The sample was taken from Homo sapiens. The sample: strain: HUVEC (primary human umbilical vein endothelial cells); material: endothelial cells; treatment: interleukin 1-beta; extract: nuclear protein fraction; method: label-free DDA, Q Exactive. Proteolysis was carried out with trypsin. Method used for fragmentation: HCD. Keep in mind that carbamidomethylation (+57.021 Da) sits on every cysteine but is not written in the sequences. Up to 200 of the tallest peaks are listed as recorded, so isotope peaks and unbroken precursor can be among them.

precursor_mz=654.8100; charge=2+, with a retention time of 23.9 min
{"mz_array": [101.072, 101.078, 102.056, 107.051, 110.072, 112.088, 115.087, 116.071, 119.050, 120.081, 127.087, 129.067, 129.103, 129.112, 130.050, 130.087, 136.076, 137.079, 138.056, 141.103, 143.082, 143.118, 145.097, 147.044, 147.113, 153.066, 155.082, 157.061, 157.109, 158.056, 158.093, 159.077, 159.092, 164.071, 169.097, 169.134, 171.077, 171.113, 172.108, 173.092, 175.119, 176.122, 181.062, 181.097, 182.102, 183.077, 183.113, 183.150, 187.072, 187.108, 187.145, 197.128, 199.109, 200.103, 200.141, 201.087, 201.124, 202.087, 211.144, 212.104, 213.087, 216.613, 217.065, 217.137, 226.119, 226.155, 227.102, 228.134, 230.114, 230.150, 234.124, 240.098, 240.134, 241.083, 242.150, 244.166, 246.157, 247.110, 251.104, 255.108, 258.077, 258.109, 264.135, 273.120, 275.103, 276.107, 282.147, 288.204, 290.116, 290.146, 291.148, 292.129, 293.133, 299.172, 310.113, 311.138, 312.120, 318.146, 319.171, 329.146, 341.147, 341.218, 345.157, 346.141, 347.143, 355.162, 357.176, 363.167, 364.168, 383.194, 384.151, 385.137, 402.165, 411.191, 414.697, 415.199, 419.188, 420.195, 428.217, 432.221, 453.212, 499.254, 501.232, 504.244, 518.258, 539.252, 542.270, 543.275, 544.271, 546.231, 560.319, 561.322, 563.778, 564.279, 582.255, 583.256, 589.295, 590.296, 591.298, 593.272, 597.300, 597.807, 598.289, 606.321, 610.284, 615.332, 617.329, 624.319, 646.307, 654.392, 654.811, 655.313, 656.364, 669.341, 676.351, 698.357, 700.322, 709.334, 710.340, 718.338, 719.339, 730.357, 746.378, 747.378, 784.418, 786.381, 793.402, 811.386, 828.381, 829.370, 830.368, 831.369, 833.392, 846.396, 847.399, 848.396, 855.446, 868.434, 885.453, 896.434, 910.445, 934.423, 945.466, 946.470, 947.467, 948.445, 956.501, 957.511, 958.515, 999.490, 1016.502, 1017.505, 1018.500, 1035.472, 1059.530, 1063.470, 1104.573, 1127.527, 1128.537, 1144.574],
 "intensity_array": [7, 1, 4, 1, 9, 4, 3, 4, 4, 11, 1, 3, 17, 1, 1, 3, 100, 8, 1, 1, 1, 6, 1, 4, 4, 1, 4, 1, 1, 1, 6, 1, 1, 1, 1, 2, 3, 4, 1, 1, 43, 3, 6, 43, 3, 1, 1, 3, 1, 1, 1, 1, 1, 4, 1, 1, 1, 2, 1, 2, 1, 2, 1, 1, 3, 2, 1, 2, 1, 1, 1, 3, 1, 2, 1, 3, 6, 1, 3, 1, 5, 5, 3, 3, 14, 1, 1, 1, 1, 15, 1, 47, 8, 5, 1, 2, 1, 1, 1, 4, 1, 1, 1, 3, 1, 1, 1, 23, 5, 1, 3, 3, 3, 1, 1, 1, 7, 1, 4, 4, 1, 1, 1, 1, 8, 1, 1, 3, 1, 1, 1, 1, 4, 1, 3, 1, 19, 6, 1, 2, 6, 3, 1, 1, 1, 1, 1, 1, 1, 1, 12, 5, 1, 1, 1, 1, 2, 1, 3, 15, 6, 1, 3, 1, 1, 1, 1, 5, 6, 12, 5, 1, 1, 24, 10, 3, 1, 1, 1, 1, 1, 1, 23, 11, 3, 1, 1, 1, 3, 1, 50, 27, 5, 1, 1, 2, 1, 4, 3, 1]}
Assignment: YQAVQEAVEDR picked at isotope +1
Match confidence: highly likely
Modifications: none
Elemental formula: C55H86N16O21
Taxon: Homo sapiens
Marked peaks: 101.072 imm. Q, 102.056 imm. E, 112.088 imm. R-NH3, 129.112 imm. R, 136.076 imm. Y, 137.079 imm. Y M+1, 143.118 internal AV-CO, 157.109 y1-H2O+, 158.093 y1-NH3+, 171.113 internal AV, 172.108 internal QA-CO, 173.092 internal EA-CO, 175.119 y1+, 176.122 y1+ M+1, 183.077 internal EA-H2O, 200.103 internal QA, 200.141 internal VQ-CO, 201.087 internal EA, 228.134 internal VQ, 230.114 internal QE-CO, 240.098 internal QE-H2O, 258.109 internal QE, 264.135 a2+, 273.120 y2-NH3+, 275.103 b2-NH3+, 276.107 b2-NH3+ M+1, 290.146 y2+, 291.148 y2+ M+1, 292.129 b2+, 293.133 b2+ M+1, 299.172 internal QAV, 311.138 internal QEA-H2O, 329.146 internal QEA, 345.157 b3-H2O+, 346.141 b3-NH3+, 347.143 b3-NH3+ M+1, 357.176 internal VQE, 363.167 b3+, 364.168 b3+ M+1, 402.165 y3-NH3+, 414.697 y7-H2O++, 415.199 y7-H2O++ M+1, 419.188 y3+, 420.195 y3+ M+1, 428.217 internal AVQE, 501.232 y4-NH3+, 518.258 y4+, 563.778 y10-H2O++, 564.279 y10-H2O++ M+1, 589.295 y5+, 590.296 y5+ M+1, 591.298 y5+ M+2, 700.322 y6-H2O+, 718.338 y6+, 719.339 y6+ M+1, 828.381 y7-H2O+, 829.370 y7-NH3+, 830.368 y7-NH3+ M+1, 831.369 y7-NH3+ M+2, 846.396 y7+, 847.399 y7+ M+1, 848.396 y7+ M+2, 945.466 y8+, 946.470 y8+ M+1, 947.467 y8+ M+2, 1016.502 y9+, 1017.505 y9+ M+1, 1018.500 y9+ M+2, 1127.527 y10-NH3+, 1128.537 y10-NH3+ M+1